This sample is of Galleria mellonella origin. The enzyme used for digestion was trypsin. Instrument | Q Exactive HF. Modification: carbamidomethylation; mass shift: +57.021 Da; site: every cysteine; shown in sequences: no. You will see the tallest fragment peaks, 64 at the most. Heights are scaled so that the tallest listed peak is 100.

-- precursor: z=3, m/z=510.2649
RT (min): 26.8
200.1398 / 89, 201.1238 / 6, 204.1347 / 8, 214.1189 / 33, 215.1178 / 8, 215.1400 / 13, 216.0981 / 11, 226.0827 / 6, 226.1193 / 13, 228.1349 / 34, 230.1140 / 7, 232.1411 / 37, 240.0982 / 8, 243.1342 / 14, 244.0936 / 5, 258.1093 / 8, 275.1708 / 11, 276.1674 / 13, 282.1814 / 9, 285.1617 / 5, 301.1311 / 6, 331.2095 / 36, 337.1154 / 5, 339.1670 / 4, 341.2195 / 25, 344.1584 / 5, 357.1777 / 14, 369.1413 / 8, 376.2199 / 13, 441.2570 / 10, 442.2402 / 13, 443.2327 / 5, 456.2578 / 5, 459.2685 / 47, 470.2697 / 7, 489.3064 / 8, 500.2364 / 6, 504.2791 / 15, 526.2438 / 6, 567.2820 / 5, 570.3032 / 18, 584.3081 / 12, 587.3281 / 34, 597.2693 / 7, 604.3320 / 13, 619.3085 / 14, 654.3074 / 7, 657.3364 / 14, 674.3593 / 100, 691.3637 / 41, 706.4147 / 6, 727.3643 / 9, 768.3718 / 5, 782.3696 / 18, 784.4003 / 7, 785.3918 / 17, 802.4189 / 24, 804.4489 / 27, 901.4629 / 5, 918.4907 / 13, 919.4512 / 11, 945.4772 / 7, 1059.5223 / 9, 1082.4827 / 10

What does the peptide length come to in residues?
Length: 13 residues.

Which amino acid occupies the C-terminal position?
R, arginine.

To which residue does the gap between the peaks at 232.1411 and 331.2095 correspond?
The observed gap, 99.0684, agrees with the residue mass of valine (V), 99.0684.

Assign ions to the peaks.
y2 +GR	232.1411
y3 +V	331.2095
y4 +Q	459.2685
y5 +Q	587.3281
y6 +S	674.3593
y7 +Q	802.4189
y8 +E(me)	945.4772
y9 +N	1059.5223
b2 +NL	228.1349
b3 +L	341.2195
b5 +EN	584.3081
b6 +E(me)	727.3643
y4-H2O	441.2570
y4-NH3	442.2402
y5-NH3	570.3032
y6-NH3	657.3364
y7-NH3	785.3918
b5-NH3	567.2820
a2	200.1398
internal-LE-CO	215.1400
internal-QS	216.0981
internal-EN-H2O	226.0827
internal-NE(me)-CO	230.1140
internal-NE(me)-H2O	240.0982
internal-LE	243.1342
internal-EN	244.0936
internal-NE(me)	258.1093
internal-LEN-H2O	339.1670
internal-QSQ	344.1584
internal-LEN	357.1777
internal-LENE(me)	500.2364

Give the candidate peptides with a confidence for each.
NLLENE(me)QSQQVGR
Chance of being right: 0.90
Competing matches: none